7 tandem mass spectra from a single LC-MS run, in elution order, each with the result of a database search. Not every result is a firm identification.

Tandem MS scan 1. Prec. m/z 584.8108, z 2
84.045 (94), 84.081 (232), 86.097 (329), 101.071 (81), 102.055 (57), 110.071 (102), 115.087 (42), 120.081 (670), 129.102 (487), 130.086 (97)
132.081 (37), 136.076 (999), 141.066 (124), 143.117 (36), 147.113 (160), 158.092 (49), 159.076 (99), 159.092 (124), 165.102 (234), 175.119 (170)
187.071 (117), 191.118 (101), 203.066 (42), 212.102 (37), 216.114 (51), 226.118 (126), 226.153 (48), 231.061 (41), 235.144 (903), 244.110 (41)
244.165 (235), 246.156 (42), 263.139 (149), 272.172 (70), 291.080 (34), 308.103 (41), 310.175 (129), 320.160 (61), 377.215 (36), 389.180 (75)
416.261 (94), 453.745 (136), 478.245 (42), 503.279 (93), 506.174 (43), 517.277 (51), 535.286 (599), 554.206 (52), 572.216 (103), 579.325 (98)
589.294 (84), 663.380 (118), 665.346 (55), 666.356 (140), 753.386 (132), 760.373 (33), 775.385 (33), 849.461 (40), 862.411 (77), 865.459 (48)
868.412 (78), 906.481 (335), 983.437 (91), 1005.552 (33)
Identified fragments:
y1 +K	147.113
y2 +Y	310.175
y4 +PQ	535.286
y5 +K	663.380
y6 +W	849.461
y7 +G	906.481
y7++	453.745
y8 +V	1005.552
y8++	503.279
b2 +YV	263.139
b3 +G	320.160
y1-H2O	129.102
y1-NH3	130.086
y4-H2O	517.277
a2	235.144
internal-GW-CO	216.114
internal-PQ	226.118
internal-KP	226.153
internal-GW	244.110
internal-PQY	389.180
immonium Q-NH3	84.045
immonium K-NH3	84.081
immonium Q	101.071
immonium Y	136.076
immonium W	159.092
Match: YVGWKPQYK (confidence 99%)
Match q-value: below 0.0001
Likely co-fragmented peptide: ADDDSSYGLAR/2 at m/z 585.26, with y1 175.119, b2 187.071, y2 246.156, y4 416.261, y5 579.325, y6 666.356, y7 753.386, y8 868.412, y9 983.437

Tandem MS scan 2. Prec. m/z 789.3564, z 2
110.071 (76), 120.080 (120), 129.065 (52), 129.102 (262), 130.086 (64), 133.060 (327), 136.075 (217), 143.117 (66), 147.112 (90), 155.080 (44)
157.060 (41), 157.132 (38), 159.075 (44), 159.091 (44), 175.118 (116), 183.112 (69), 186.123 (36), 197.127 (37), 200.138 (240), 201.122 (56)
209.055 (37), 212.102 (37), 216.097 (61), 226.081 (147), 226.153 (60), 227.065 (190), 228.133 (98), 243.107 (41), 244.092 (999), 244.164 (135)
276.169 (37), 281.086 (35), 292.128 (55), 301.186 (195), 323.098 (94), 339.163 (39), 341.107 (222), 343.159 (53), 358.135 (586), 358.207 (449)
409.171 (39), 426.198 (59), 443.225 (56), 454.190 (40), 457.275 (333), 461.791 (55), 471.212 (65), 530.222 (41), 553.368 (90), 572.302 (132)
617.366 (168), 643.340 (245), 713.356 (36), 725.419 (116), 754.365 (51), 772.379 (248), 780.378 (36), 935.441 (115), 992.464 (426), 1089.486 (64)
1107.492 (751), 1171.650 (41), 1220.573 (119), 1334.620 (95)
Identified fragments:
y1 +K	147.112
y2 +P	244.164
y3 +G	301.186
y4 +G	358.207
y5 +V	457.275
y6 +D	572.302
y7 +A	643.340
y8 +E	772.379
y9 +Y	935.441
y10 +G	992.464
y11 +D	1107.492
y12 +I	1220.573
y13 +N	1334.620
b2 +DQ	244.092
b3 +N	358.135
y1-H2O	129.102
y1-NH3	130.086
y2-H2O	226.153
y8-H2O	754.365
y11-H2O	1089.486
b2-H2O	226.081
b2-NH3	227.065
b3-NH3	341.107
b4-NH3	454.190
a2	216.097
internal-GP	155.080
internal-NI-CO	200.138
internal-GGP	212.102
internal-NI	228.133
internal-QN	243.107
internal-NID	343.159
immonium Y	136.075
Match: DQNIDGYEADVGGPK (confidence 99%)
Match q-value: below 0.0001

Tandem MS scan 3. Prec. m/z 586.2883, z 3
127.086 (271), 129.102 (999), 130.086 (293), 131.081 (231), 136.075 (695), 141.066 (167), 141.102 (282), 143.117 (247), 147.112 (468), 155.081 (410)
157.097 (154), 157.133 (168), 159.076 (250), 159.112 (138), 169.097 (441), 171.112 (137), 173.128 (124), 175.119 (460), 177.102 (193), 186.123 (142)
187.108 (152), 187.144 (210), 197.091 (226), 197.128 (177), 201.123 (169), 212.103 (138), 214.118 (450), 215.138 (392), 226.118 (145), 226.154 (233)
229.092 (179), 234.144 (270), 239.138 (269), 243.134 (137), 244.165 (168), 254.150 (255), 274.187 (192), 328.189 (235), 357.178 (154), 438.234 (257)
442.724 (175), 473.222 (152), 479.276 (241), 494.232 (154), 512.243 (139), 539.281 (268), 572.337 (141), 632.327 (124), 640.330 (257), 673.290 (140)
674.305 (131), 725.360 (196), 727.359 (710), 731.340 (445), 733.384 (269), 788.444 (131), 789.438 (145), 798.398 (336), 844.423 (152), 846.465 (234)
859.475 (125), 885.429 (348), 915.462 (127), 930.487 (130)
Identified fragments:
y1 +K	147.112
y2 +S	234.144
y4 +GF	438.234
y5 +T	539.281
y6 +T	640.330
y7 +S	727.359
y8 +A	798.398
y9 +S	885.429
b2 +VN	214.118
b9	725.360
y1-H2O	129.102
y1-NH3	130.086
b2-NH3	197.091
a2	186.123
internal-PGV	254.150
Match: VNPGVGSGGFSASTTGFSK (confidence 99%)
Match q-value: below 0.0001

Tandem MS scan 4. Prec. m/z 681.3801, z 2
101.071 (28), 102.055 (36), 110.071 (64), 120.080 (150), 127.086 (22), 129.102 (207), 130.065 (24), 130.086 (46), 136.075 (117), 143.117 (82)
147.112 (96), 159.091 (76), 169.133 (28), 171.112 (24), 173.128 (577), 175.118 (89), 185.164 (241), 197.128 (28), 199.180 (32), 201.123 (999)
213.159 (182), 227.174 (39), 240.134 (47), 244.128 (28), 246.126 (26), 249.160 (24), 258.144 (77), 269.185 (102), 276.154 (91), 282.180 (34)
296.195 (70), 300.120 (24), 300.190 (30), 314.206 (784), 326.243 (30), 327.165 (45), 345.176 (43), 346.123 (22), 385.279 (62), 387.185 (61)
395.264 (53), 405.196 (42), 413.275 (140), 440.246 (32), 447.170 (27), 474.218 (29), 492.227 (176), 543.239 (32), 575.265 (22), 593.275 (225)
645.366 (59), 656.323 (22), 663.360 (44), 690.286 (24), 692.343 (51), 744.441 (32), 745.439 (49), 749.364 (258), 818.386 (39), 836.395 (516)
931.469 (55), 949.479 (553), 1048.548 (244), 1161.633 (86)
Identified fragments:
y1 +K	147.112
y2 +E	276.154
y3 +E	405.196
y4 +S	492.227
y5 +T	593.275
y6 +V	692.343
y7 +G	749.364
y8 +S	836.395
y9 +L	949.479
y10 +V	1048.548
y11 +L	1161.633
b2 +SL	201.123
b3 +L	314.206
b4 +V	413.275
y1-H2O	129.102
y1-NH3	130.086
y2-H2O	258.144
y3-H2O	387.185
y4-H2O	474.218
y5-H2O	575.265
y8-H2O	818.386
y9-H2O	931.469
b3-H2O	296.195
b4-H2O	395.264
a2	173.128
a4	385.279
internal-LV-CO	185.164
internal-LL-CO	199.180
internal-LV	213.159
internal-LL	227.174
internal-SGV	244.128
internal-VLS-H2O	282.180
internal-VLS	300.190
internal-LLV	326.243
internal-SGVT	345.176
internal-SEE	346.123
internal-TSEE	447.170
immonium E	102.055
Match: SLLVLSGVTSEEK (confidence 99%)
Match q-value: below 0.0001

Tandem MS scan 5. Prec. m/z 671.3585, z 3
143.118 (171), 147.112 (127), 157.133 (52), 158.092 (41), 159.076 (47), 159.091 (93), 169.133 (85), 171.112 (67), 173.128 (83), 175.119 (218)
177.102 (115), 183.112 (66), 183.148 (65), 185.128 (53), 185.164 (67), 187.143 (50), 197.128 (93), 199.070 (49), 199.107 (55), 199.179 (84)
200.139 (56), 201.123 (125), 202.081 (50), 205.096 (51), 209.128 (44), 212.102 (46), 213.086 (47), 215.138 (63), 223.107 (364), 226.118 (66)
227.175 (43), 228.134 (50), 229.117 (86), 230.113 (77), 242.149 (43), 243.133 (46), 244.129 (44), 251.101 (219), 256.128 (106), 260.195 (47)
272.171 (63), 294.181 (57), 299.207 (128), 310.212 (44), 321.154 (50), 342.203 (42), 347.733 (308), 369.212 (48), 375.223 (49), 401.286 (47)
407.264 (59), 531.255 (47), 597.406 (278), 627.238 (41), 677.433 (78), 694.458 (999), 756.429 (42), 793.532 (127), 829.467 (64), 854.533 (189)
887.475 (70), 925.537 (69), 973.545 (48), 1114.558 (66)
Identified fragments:
y1 +R	175.119
y3 +IL	401.286
y5 +PV	597.406
y5++	299.207
y6 +P	694.458
y6++	347.733
y7 +V	793.532
b2 +SY	251.101
y1-NH3	158.092
y6-NH3	677.433
b6-H2O	531.255
a2	223.107
internal-IG-CO	143.118
internal-VP-CO	169.133
internal-IG	171.112
internal-VP	197.128
internal-IL-CO	199.179
internal-QV-CO	200.139
internal-TQ-H2O	212.102
internal-IL	227.175
internal-QV	228.134
internal-TQ	230.113
internal-IGA	242.149
internal-VPP	294.181
internal-PVI	310.212
internal-PPVI	407.264
Match: SYIGAGYYDTQVPPVILR (confidence 90%)
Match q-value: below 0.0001

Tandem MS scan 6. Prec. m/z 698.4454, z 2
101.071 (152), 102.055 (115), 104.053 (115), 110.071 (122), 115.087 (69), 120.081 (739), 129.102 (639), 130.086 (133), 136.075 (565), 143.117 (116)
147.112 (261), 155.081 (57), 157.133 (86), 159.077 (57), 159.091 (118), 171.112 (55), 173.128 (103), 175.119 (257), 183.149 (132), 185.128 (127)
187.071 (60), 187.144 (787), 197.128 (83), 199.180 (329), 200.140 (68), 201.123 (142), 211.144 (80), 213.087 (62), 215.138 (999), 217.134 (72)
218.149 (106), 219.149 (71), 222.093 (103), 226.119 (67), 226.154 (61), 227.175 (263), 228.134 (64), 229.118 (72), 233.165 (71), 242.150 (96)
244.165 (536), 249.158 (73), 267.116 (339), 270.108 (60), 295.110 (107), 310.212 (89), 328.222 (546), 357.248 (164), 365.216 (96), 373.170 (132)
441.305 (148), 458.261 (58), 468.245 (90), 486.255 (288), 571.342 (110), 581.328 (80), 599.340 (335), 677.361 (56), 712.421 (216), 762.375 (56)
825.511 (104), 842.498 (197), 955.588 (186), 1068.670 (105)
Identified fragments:
y1 +K	147.112
y2 +P	244.165
y3 +I	357.248
y8	842.498
y9 +I	955.588
y10 +I	1068.670
b2 +TI	215.138
b3 +I	328.222
b4 +I	441.305
y1-H2O	129.102
y1-NH3	130.086
y2-H2O	226.154
b2-H2O	197.128
b3-H2O	310.212
a2	187.144
internal-IGSD	373.170
Match: TIIIIGSDLIIPK (confidence 99%)
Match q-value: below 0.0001

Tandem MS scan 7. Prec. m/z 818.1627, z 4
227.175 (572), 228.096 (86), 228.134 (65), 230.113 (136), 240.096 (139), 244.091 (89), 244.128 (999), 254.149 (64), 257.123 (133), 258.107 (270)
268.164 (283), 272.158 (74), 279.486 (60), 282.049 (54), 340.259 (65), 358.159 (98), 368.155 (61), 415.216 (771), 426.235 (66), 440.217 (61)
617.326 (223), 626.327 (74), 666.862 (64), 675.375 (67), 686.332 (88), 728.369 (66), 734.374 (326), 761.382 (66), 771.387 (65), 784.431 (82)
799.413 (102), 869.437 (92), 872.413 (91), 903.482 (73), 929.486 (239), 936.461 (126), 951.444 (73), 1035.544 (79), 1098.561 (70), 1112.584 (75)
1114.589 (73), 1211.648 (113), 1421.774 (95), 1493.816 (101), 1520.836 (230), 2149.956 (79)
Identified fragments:
y4	415.216
b2 +IL	227.175
b3 +L	340.259
b7	799.413
b10 +IEA	1112.584
b11 +V	1211.648
b14++ +VKE	784.431
b13-NH3	1421.774
internal-GTA	230.113
internal-APV	268.164
internal-LDE	358.159
Match: ILLDESQIEAVVKELESEQQQESGTAPVAE (confidence 60%)

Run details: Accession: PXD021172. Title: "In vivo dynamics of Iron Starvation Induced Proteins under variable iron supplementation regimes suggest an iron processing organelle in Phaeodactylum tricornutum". organism=Phaeodactylum tricornutum. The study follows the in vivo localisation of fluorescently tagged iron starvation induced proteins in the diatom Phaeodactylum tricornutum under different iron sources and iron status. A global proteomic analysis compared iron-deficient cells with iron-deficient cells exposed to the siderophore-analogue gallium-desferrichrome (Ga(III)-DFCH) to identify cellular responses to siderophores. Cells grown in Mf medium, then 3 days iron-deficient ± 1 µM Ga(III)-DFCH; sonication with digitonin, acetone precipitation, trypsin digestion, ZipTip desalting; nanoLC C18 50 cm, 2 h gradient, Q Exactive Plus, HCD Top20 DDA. The sample: material: cells. Digest: trypsin. Measurements were performed with Q Exactive Plus as the instrument.